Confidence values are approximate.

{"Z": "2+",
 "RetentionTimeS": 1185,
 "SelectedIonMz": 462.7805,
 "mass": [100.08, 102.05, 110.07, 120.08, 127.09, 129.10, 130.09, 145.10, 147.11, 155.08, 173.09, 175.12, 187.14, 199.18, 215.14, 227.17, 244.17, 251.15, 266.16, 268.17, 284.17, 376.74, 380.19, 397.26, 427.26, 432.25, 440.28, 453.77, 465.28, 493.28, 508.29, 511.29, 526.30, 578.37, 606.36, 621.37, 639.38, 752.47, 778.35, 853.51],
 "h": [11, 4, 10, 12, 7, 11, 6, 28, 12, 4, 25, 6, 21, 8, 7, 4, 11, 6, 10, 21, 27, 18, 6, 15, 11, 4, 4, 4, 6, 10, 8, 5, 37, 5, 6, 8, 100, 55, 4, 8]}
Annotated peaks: 639.38 y5 | 752.47 y6 | 526.30 y4 | 145.10 a2 | 284.17 y2 | 173.09 b2 | 268.17 b3-H2O | 187.14 TI-CO internal | 376.74 y6++ | 397.26 y3 | 147.11 y1 | 129.10 y1-H2O | 427.26 y7++ | 266.16 y2-H2O | 493.28 LELH internal | 110.07 imm H | 199.18 IL-CO internal | 621.37 y5-H2O | 508.29 y4-H2O | 215.14 TI internal | 380.19 ELH internal | 251.15 LH internal | 130.09 y1-NH3 | 227.17 IL internal | 102.05 imm E | 155.08 b2-H2O
Best hit: ATILELHK (confidence 99%)
Modified residues: none
Formula: C42H73N11O12
Calculated monoisotopic mass: 923.5440 Da
Intensity explained: 84%
Backbone bonds with an ion: 7 of 7
Protein: Enoyl-CoA hydratase (Celly_1624, F0RAA4)
Organism: Cellulophaga lytica
Neutral mass: 923.546 Da
Order not fixed by the main ion series: none

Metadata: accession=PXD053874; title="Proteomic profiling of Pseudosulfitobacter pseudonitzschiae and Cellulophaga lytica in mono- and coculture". Species listed for the study: Cellulophaga lytica and Pseudosulfitobacter pseudonitzschiae. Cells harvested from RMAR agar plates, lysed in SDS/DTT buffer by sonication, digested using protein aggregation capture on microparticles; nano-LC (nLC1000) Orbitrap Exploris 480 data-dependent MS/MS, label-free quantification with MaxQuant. Sample details: material: cells from agar colonies; medium: RMAR agar (1.2% agar). Enzyme: trypsin. Tandem mass spectra were obtained on Orbitrap Exploris 480 by means of HCD fragmentation.